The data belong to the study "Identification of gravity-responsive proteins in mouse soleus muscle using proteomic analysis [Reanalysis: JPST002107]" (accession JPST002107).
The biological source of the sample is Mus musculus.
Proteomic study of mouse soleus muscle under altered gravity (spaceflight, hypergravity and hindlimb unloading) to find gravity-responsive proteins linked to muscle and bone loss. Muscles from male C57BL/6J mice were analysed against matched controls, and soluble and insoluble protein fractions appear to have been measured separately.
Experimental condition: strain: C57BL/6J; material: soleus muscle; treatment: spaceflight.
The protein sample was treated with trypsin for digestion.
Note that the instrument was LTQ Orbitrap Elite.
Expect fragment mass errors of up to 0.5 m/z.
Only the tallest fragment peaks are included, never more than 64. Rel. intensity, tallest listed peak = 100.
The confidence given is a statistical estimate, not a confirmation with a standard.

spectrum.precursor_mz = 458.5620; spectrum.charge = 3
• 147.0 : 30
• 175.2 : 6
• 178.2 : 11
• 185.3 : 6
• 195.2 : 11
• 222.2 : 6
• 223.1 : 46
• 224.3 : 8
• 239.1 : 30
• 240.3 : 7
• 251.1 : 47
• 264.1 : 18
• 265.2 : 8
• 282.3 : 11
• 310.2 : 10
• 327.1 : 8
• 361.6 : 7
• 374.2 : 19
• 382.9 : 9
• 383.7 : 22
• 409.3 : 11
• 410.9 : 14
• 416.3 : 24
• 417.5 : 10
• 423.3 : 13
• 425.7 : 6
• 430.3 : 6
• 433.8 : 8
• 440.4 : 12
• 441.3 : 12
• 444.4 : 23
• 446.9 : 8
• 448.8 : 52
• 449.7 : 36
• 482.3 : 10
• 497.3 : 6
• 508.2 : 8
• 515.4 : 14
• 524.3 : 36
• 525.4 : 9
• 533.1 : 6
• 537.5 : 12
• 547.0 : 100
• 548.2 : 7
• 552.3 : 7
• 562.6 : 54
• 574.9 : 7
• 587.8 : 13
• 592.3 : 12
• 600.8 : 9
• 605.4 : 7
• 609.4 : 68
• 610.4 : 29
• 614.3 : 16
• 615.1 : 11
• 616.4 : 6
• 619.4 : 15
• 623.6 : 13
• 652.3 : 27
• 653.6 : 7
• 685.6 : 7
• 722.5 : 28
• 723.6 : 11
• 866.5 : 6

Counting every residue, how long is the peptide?
It contains 11 residues.

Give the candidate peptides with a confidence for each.
(+43.01)-THPETLDKFDK, probability 0.85

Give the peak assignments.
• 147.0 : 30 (y1)
• 175.2 : 6 (?)
• 178.2 : 11 (?)
• 185.3 : 6 (?)
• 195.2 : 11 (?)
• 222.2 : 6 (?)
• 223.1 : 46 (?)
• 224.3 : 8 (?)
• 239.1 : 30 (?)
• 240.3 : 7 (?)
• 251.1 : 47 (?)
• 264.1 : 18 (b2-H2O)
• 265.2 : 8 (?)
• 282.3 : 11 (b2)
• 310.2 : 10 (?)
• 327.1 : 8 (?)
• 361.6 : 7 (?)
• 374.2 : 19 (?)
• 382.9 : 9 (?)
• 383.7 : 22 (y6++)
• 409.3 : 11 (y3)
• 410.9 : 14 (?)
• 416.3 : 24 (?)
• 417.5 : 10 (?)
• 423.3 : 13 (?)
• 425.7 : 6 (?)
• 430.3 : 6 (?)
• 433.8 : 8 (y7++)
• 440.4 : 12 (?)
• 441.3 : 12 (?)
• 444.4 : 23 (?)
• 446.9 : 8 (?)
• 448.8 : 52 (?)
• 449.7 : 36 (?)
• 482.3 : 10 (?)
• 497.3 : 6 (?)
• 508.2 : 8 (b4)
• 515.4 : 14 (?)
• 524.3 : 36 (?)
• 525.4 : 9 (?)
• 533.1 : 6 (?)
• 537.5 : 12 (y4)
• 547.0 : 100 (y9++)
• 548.2 : 7 (?)
• 552.3 : 7 (?)
• 562.6 : 54 (?)
• 574.9 : 7 (?)
• 587.8 : 13 (?)
• 592.3 : 12 (?)
• 600.8 : 9 (?)
• 605.4 : 7 (b10-H2O++)
• 609.4 : 68 (b5)
• 610.4 : 29 (b5 iso1)
• 614.3 : 16 (b10++)
• 615.1 : 11 (?)
• 616.4 : 6 (?)
• 619.4 : 15 (?)
• 623.6 : 13 (?)
• 652.3 : 27 (y5)
• 653.6 : 7 (?)
• 685.6 : 7 (?)
• 722.5 : 28 (b6)
• 723.6 : 11 (b6 iso1)
• 866.5 : 6 (y7)

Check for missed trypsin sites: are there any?
Cleavage was missed after K8, for a total of 1.

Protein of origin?
Myoglobin (Mb, P04247), residues 36 to 46.